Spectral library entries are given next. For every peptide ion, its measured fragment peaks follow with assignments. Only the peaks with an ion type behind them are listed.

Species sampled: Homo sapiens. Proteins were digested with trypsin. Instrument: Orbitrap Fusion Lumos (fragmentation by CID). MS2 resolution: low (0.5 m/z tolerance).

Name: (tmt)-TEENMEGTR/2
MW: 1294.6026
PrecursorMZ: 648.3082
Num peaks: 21
259.22 39 y2-NH3
331.36 62 b1
333.27 356 y3
460.27 199 b2
561.32 41 a3
589.43 202 b3
593.48 45 y5
639.34 776 p-H2O++
690.37 82 y6-NH3
703.37 150 b4
707.46 241 y6
818.42 63 y7-H2O
834.48 237 b5
836.32 171 y7
963.51 999 b6
964.53 48 b6 13C
965.53 181 y8
1020.47 92 b7
1103.71 43 b8-H2O
1121.44 159 b8
1122.36 50 b8 13C
ID confidence: 99%

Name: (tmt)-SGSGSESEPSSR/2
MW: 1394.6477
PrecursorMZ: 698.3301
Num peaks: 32
317.29 33 b1
374.33 24 b2
428.29 39 y4-H2O
429.28 124 y4-NH3
433.33 19 a3
446.30 688 y4
447.26 24 y4 13C
461.31 37 b3
518.35 21 b4
575.35 23 y5
605.45 40 b5
662.40 241 y6
663.40 22 y6 13C
689.44 491 p-H2O++
706.45 43 a6
716.45 24 b6-H2O
734.45 240 b6
791.45 24 y7
803.49 15 b7-H2O
821.47 93 b7
878.40 23 y8
922.51 126 a8
932.52 95 b8-H2O
935.50 58 y9
950.49 999 b8
951.51 63 b8 13C
1022.49 35 y10
1079.53 101 y11
1080.55 13 y11 13C
1134.56 35 b10
1203.57 33 b11-H2O
1221.61 60 b11
ID confidence: 99%

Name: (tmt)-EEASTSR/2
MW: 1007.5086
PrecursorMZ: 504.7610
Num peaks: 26
158.14 48 y1-NH3
175.17 104 y1
245.14 47 y2-NH3
262.24 26 y2
331.24 38 a1
346.22 24 y3-NH3
359.25 109 b1
363.33 20 y3
450.27 29 y4
460.28 60 a2
488.31 254 b2
489.11 61 b2 13C
495.94 999 p-H2O++
521.33 255 y5
559.38 101 b3
628.34 37 b4-H2O
646.35 136 b4
650.37 155 y6
651.37 24 y6 13C
719.43 28 a5
729.44 102 b5-H2O
747.45 205 b5
748.46 25 b5 13C
816.51 87 b6-H2O
834.49 201 b6
835.41 39 b6 13C
ID confidence: 99%

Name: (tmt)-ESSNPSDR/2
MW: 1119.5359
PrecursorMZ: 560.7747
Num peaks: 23
175.13 180 y1
273.15 24 y2-NH3
331.27 47 a1
359.27 122 b1
446.30 66 b2
456.24 29 y4-H2O
457.26 98 y4-NH3
474.34 119 y4
533.42 62 b3
551.98 605 p-H2O++
571.33 20 y5-NH3
588.40 29 y5
629.38 40 b4-H2O
647.39 508 b4
648.29 92 b4 13C
675.37 41 y6
762.41 227 y7
763.47 20 y7 13C
813.42 18 b6-H2O
831.49 95 b6
928.43 46 b7-H2O
946.50 999 b7
947.46 76 b7 13C
ID confidence: 99%

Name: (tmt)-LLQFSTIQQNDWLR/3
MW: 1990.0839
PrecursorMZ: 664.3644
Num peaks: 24
480.45 294 y7++
507.84 928 b7-H2O++
516.88 225 b7++
536.84 186 y8++
580.96 170 b8++
584.47 197 b3
589.40 345 y4
590.47 164 y4 13C
630.93 195 y10++
644.91 392 b9++
658.46 139 p-H2O+++
702.14 229 b10++
703.40 625 y5
731.54 245 b4
818.61 208 b5
831.51 714 y6
852.58 535 b12++
901.59 410 b6-H2O
909.26 556 b13++
919.61 264 b6
959.55 999 y7
960.55 269 y7 13C
1032.67 490 b7
1033.70 163 b7 13C
ID confidence: 90%